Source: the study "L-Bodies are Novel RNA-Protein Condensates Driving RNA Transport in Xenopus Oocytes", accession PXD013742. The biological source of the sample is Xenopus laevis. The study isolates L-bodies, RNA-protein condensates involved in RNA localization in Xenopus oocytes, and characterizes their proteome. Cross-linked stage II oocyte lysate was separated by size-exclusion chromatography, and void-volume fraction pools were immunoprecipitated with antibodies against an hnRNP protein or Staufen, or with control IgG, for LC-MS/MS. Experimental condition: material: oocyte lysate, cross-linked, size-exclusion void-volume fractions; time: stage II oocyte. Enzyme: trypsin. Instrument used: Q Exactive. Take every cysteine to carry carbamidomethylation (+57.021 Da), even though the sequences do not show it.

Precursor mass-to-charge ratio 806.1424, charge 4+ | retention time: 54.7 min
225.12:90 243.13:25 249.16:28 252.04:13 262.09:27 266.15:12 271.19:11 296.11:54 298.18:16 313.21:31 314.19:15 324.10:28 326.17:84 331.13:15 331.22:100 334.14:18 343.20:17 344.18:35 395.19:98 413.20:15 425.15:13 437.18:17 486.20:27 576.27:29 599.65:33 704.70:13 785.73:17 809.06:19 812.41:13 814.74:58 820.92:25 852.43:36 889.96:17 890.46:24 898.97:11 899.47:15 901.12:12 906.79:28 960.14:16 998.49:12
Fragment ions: 331.22 y(2), 225.12 b(2)-H2O, 326.17 b(3)-H2O, 814.74 y(21)^3+, 296.11 int(CY-CO), 852.43 y(22)^3+, 344.18 b(3), 599.65 y(15)^3+, 313.21 y(2)-H2O, 906.79 y(23)^3+, 324.10 int(CY), 262.09 int(TC), 486.20 b(4)-H2O, 820.92 y(14)^2+, 243.13 b(2), 890.46 y(15)-NH3^2+, 785.73 y(20)^3+, 437.18 int(CYI), 889.96 y(15)-H2O^2+, 298.18 int(ISP), 960.14 y(24)^3+, 314.19 y(2)-NH3, 331.13 int(SNE), 899.47 y(15)^2+ isotope, 812.41 y(14)-NH3^2+, 704.70 y(18)^3+, 425.15 int(TCY), 998.49 y(17)-NH3^2+, 898.97 y(15)^2+
Peptide: [+42.0106]-SLTCYISNEVTDRPCISPVSGHIFDRR (confidence 0.90)
Modified residues: acetylation on the N-terminus; Elemental formula: C137H217N41O45S2; Calculated mass: 3220.5394 Da; Precursor mass error: +0.3 ppm; Observed mass: 3220.540 Da; Order not fixed by the main ion series: S1-L2, N8-E9, V10-D12, P14-D25